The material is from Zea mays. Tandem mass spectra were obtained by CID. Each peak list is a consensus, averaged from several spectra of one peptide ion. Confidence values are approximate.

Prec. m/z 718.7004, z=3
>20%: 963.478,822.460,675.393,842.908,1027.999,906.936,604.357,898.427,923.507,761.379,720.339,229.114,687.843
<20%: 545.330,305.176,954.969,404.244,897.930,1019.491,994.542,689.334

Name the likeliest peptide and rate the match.
VELQYFHENATFATVVGTK 99%

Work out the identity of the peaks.
- 305.176: y3
- 404.244: y4
- 604.357: y6
- 675.393: y7
- 822.460: y8
- 923.507: y9
- 994.542: y10
- 687.843: y13(2+)
- 761.379: y14(2+)
- 842.908: y15(2+)
- 906.936: y16(2+)
- 963.478: y17(2+)
- 1027.999: y18(2+)
- 229.114: b2
- 897.930: y16-H2O(2+)
- 898.427: y16-NH3(2+)
- 954.969: y17-NH3(2+)
- 1019.491: y18-NH3(2+)

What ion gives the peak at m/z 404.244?
The peak at m/z 404.244 comes from y4, that is, the last 4 residues (VGTK), charge 1+.